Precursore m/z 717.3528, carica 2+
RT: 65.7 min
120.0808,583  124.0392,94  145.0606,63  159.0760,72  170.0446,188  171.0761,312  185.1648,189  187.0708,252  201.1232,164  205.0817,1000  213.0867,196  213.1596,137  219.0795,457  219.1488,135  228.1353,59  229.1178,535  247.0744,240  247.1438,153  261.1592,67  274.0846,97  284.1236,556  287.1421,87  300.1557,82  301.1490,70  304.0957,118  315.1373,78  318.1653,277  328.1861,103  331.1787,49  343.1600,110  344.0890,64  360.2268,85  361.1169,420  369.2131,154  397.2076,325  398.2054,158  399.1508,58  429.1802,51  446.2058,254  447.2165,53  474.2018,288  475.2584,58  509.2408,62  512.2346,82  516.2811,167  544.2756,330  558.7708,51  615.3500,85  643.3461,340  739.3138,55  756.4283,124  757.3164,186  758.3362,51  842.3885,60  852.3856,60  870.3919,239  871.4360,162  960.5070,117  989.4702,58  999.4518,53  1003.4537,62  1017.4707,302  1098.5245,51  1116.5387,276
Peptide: DMGGLPDALFVIDA
Conf.: 99%
Lower-ranked matches: none
Monoisotopic mass: 1432.6908 Da; Peptide ends: one end was not made by the enzyme; Stretches of unproven order: D1-M2, P6-A8, L9-F10, D13-A14
Matched peaks: y2 205.08, y3 318.17, y9 960.51, b2 247.07, b3 304.10, b4 361.12, b5 474.20, b8 757.32, b10 1017.47, b11 1116.54, y2-H2O 187.07, y3-H2O 300.16, b8-H2O 739.31, b9-H2O 852.39, b10-H2O 999.45, b11-H2O 1098.52, a2 219.08, a5 446.21, a10 989.47, int(VI-CO) 185.16, int(ID-CO) 201.12, int(PD) 213.09, int(VI) 213.16, int(FV-CO) 219.15, int(GGL) 228.14, int(ID) 229.12, int(FV) 247.14, int(LF) 261.16, int(PDA) 284.12, int(VID) 328.19, int(LFV) 360.23, int(LPDA) 397.21, int(FVID) 475.26, int(PDALF) 544.28, int(PDALFV) 643.35, F immonium 120.08

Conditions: Conditions of this sample: method: data-dependent acquisition. Enzyme: trypsin. Fragmented by HCD.